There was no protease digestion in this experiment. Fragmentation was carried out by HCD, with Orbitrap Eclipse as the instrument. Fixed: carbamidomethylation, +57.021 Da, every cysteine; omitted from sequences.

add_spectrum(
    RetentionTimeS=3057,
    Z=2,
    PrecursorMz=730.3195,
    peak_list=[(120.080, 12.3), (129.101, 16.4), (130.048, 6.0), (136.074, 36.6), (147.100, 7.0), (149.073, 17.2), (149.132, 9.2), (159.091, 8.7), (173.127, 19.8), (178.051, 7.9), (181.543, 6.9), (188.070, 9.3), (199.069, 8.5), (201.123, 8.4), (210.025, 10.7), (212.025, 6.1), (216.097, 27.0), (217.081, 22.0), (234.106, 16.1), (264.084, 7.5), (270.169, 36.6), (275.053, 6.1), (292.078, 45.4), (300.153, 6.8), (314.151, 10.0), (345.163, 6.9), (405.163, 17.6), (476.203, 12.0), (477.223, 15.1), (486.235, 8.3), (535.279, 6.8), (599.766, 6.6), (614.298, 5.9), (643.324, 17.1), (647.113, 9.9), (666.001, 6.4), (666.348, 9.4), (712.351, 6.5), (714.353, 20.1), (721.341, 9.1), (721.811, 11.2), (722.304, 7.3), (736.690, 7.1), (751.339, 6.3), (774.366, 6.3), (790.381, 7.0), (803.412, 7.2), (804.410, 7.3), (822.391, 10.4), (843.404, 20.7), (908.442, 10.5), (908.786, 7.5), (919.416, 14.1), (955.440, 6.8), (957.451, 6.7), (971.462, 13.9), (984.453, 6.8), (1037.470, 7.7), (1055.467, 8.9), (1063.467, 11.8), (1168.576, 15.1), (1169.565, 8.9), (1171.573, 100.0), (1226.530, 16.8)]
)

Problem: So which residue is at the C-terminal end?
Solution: Threonine (T)

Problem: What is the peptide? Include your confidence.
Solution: MCLAKWESGYNT
Confidence in the match: 0.99

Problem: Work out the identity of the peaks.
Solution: b2 292.078; immonium Y 136.074; y2-H2O 216.097; y2-NH3 217.081; b3 405.163; b10 1226.530; y2 234.106; y10 1168.576; b7 919.416; b4 476.203; b9 1063.467; prec-NH3++ 721.811; y9 1055.467; immonium W 159.091; y9-H2O 1037.470; a2 264.084; b6 790.381; y8 984.453

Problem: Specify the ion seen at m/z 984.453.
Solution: The signal at m/z 984.453 corresponds to y8, namely the last 8 residues (KWESGYNT), charge 1+.

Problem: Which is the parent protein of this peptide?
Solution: Lysozyme C (LYZ, P61626), residues 47 to 58.

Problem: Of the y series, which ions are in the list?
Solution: y2, y8, y9 and y10.